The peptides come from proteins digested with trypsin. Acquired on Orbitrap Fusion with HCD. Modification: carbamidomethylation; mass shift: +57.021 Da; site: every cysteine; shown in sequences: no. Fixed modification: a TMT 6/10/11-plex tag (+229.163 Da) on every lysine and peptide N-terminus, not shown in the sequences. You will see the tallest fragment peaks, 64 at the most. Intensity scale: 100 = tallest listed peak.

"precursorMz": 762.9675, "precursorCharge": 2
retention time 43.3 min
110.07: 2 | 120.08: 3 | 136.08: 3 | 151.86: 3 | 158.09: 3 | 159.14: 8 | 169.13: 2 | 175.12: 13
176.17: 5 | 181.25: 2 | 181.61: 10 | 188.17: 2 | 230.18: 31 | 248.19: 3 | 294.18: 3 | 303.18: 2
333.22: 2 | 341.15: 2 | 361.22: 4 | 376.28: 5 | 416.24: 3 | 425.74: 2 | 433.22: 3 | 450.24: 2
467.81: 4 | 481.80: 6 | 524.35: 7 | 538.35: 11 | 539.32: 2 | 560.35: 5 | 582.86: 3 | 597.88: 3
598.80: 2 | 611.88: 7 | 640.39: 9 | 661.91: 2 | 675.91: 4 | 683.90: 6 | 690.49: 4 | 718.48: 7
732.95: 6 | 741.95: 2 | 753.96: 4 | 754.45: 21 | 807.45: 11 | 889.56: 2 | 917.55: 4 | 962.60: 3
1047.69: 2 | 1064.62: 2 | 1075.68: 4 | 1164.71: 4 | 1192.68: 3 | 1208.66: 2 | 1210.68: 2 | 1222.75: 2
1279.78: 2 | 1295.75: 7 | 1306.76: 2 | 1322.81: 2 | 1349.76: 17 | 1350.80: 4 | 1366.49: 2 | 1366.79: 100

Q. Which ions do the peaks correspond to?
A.
175.12 y1 +R
303.18 y3 +GA
450.24 y4 +F
807.45 y7 +PFI
1164.71 y8 +K
582.86 y8^2
361.22 b1 +M
718.48 b2 +K
962.60 b4 +PF
481.80 b4^2
1075.68 b5 +I
538.35 b5^2
1222.75 b6 +F
611.88 b6^2
1279.78 b7 +G
640.39 b7^2
1350.80 b8 +A
675.91 b8^2
158.09 y1-NH3
433.22 y4-NH3
333.22 a1
690.49 a2
1047.69 a5
1322.81 a8
753.96 precursor-H2O^2
754.45 precursor-NH3^2
120.08 F immonium

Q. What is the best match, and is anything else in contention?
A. {"MKPFIFGAR": "near certain"}

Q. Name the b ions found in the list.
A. b1, b2, b4, b5, b6, b7 and b8.